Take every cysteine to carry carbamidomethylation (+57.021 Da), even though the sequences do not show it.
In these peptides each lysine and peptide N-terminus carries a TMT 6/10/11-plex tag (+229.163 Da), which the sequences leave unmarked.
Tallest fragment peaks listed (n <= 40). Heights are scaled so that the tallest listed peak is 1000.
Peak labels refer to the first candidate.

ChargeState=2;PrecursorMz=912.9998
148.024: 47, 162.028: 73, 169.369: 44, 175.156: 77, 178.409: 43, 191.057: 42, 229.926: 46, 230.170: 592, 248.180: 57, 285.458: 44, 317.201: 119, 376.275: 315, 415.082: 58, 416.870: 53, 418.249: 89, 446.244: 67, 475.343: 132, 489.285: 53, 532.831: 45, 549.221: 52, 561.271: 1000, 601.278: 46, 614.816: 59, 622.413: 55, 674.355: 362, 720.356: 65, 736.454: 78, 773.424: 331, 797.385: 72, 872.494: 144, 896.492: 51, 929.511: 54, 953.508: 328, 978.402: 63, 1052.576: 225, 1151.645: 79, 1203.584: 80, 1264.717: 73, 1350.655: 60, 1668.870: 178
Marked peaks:
ion	m/z
y1 +K	376.275
y2 +V	475.343
y3 +F	622.413
y5 +GG	736.454
y6 +C	896.492
y7 +G	953.508
y8 +V	1052.576
y9 +V	1151.645
y10 +I	1264.717
b1 +S	317.201
b2 +E	446.244
b3 +D	561.271
b4 +I	674.355
b5 +V	773.424
b6 +V	872.494
b7 +G	929.511
b10 +CGG	1203.584
b11 +F	1350.655
a2	418.249
tag ion	230.170
Likeliest peptide: SEDIVVGCGGFVK, 0.99
Modifications: only the fixed ones | Molecular formula: C75[13C]8H135N17[15N]2O24S | Calculated mass: 1823.9857 Da | Cleavages seen: 11 of 12 | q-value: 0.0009 | Protein match: BOS complex subunit NOMO1 (Nomo1, Q6GQT9) | Position in protein: 24-36 | Species: Mus musculus | Precursor neutral mass: 1823.985 Da | Peptide ends: one end was not made by the enzyme | Residues the ladder does not order: none

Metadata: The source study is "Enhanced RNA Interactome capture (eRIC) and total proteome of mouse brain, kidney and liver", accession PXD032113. The sample derives from Mus musculus. Conditions of this sample: strain: C57BL/6J; genotype: wild type. Enzymatic digestion was performed using trypsin. These spectra were measured on Orbitrap Fusion Lumos.